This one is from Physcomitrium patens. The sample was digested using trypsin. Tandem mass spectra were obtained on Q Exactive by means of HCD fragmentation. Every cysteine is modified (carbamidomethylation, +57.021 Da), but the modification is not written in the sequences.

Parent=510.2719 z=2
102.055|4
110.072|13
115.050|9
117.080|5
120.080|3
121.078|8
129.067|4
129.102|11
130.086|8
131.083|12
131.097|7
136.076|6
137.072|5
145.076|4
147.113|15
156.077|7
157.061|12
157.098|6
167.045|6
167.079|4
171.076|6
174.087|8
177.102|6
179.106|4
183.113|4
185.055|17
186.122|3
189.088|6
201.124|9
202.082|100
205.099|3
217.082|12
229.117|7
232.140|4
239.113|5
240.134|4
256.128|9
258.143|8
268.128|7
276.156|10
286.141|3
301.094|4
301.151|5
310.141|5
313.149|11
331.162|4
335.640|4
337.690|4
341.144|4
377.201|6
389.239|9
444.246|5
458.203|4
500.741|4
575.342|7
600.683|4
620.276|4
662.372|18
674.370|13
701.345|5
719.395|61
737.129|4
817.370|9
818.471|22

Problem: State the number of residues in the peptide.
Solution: It has 10 residues.

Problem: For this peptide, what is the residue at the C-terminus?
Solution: Lysine [K].

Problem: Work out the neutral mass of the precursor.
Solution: With 1.00728 as the proton mass, (m/z − 1.00728) × 2 = 1018.529 Da.

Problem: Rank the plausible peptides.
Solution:
1) SNVGSSVIEK - almost certain, 99%

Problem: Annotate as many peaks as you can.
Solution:
mz,ion
102.055,imm E
129.102,y_1-H2O
130.086,y_1-NH3
147.113,y_1
157.098,int. VG
174.087,a_2
185.055,b_2-NH3
202.082,b_2
258.143,y_2-H2O
276.156,y_2
301.151,b_3
331.162,int. VGSS
341.144,b_4-NH3
389.239,y_3
575.342,y_5
662.372,y_6
719.395,y_7
818.471,y_8